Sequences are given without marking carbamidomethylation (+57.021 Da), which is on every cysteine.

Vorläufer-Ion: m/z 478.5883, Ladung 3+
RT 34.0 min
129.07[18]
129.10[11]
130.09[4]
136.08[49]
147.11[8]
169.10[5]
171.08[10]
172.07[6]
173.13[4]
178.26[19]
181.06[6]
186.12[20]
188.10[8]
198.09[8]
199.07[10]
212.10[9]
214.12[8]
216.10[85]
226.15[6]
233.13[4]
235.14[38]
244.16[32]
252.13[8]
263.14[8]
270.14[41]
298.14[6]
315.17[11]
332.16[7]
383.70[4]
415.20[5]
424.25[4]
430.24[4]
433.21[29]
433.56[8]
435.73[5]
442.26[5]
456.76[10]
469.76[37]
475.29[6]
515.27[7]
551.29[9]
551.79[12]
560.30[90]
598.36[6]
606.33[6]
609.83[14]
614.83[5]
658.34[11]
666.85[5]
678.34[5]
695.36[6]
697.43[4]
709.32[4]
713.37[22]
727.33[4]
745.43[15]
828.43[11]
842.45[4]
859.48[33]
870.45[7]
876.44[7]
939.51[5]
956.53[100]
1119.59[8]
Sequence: TNVYPNFRPTPK, secure, 99%
Molecular formula: C66H100N18O18
Bonds covered: 10 of 11
Protein: NADH dehydrogenase [ubiquinone] 1 beta subcomplex subunit 4 (NDUFB4, A0A096NXW1)
Observed mass: 1432.743 Da
Order taken from the database: P9-T10
Peaks accounted for: y1 147.11; y2 244.16; y4 442.26; y5 598.36; y6 745.43; y7 859.48; y7++ 430.24; y8 956.53; y9 1119.59; y9++ 560.30; y10++ 609.83; y11++ 666.85; b2 216.10; b3 315.17; y1-H2O 129.10; y1-NH3 130.09; y2-H2O 226.15; y4-H2O 424.25; y7-NH3 842.45; y8-NH3 939.51; y8-H2O++ 469.76; y9-H2O++ 551.29; y9-NH3++ 551.79; y11-NH3++ 658.34; b2-H2O 198.09; b2-NH3 199.07; b3-NH3 298.14; a2 188.10; internal-NV-CO 186.12; internal-PN 212.10; internal-NV 214.12; internal-VY-CO 235.14; internal-VY 263.14; internal-PNFR 515.27; internal-PNFRPT 713.37; immonium Y 136.08

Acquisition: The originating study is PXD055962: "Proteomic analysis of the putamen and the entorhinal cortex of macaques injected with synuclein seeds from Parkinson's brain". Enzymatic digestion was performed using trypsin. MS2 spectra: HCD, acquired on Orbitrap Fusion Lumos.